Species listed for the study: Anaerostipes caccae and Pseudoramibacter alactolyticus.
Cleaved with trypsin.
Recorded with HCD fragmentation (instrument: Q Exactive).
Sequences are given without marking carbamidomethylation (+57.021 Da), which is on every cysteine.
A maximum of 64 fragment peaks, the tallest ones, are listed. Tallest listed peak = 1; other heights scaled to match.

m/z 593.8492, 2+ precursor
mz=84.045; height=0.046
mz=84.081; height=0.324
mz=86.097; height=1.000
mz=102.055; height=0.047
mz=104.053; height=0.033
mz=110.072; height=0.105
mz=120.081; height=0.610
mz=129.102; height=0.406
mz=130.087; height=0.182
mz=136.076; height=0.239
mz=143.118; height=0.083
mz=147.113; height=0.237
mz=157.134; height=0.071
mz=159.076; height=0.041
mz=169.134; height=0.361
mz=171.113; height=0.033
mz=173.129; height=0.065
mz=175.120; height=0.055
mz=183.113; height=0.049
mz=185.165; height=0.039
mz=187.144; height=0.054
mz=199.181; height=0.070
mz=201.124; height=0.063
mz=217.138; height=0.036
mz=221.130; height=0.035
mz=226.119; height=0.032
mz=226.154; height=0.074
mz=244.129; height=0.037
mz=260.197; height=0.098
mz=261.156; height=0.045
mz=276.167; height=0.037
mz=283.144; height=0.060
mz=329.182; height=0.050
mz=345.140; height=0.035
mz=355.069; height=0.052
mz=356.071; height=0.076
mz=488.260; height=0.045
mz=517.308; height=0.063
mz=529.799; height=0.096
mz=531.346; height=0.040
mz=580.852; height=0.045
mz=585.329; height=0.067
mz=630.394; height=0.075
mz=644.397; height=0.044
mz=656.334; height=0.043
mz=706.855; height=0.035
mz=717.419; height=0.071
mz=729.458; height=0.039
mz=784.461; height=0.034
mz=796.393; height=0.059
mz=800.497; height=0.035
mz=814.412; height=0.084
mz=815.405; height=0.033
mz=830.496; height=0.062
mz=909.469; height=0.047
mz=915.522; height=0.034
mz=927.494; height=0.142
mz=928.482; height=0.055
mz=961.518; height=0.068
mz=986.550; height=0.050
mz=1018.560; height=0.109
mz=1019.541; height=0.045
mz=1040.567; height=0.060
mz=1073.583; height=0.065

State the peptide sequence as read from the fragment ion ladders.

At charge 2+, a precursor m/z of 593.8492 gives a neutral mass of 1185.684 Da.

y-ion ladder, read starting at the C-terminus, from H2O plus a proton (19.018):
y1 175.120: +156.102 = R
y? 517.308: +342.188 = a gap that may be R + W (this step gives no order)
y? 630.394: +113.086 = L/I
y? 729.458: +99.064 = V
y? 800.497: +71.039 = A
y? 915.522: +115.025 = D
y? 986.550: +71.028 = A
y? 1073.583: +87.033 = S
Last y -> MH+ (whole peptide): 113.11 = L/I

What the steps support is LSADAVL{342.188}R; they leave the rest open. I and L are not distinguished.

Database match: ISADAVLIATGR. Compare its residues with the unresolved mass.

IATG weighs 342.190, for the gap of 342.188.
Calculated mass 1185.672 Da; observed 1185.684 Da.

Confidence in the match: 0.90
What each peak is:
86.097,Imm-L/I
630.394,y6
585.329,precursor-NH3++
1073.583,y11
173.129,a2
517.308,y5
201.124,b2
175.120,y1
986.550,y10
183.113,b2-H2O
729.458,y7
345.140,int. SADA
800.497,y8
915.522,y9